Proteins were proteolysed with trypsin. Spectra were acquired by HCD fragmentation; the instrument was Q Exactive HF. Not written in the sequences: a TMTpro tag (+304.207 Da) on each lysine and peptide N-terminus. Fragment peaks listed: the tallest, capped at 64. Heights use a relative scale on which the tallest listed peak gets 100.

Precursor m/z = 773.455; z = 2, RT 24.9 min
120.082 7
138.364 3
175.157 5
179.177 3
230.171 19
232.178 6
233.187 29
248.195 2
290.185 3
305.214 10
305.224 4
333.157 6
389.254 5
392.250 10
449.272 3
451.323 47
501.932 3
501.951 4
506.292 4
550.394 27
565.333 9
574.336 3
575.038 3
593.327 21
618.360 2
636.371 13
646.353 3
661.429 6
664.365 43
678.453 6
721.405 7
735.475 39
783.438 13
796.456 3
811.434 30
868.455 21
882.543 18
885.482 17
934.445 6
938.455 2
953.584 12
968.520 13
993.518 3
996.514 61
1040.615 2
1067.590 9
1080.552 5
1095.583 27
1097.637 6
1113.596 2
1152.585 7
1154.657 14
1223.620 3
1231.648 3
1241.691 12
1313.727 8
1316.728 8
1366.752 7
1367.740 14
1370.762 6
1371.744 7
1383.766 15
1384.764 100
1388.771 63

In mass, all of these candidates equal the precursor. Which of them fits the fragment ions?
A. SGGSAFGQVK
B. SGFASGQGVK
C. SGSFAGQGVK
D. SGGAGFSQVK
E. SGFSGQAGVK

Answer: A
Totals of matched b and y ions: 18 for A, 10 for B, 10 for C, 12 for D and 10 for E.

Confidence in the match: 0.99
Interpreted peaks:
451.323	y1 +K
550.394	y2 +V
678.453	y3 +Q
735.475	y4 +G
882.543	y5 +F
953.584	y6 +A
1040.615	y7 +S
1097.637	y8 +G
1154.657	y9 +G
392.250	b1 +S
449.272	b2 +G
506.292	b3 +G
593.327	b4 +S
664.365	b5 +A
811.434	b6 +F
868.455	b7 +G
996.514	b8 +Q
1095.583	b9 +V
661.429	y3-NH3
646.353	b5-H2O
565.333	a4
636.371	a5
783.438	a6
968.520	a8
1067.590	a9
333.157	int. FGQ
120.082	imm F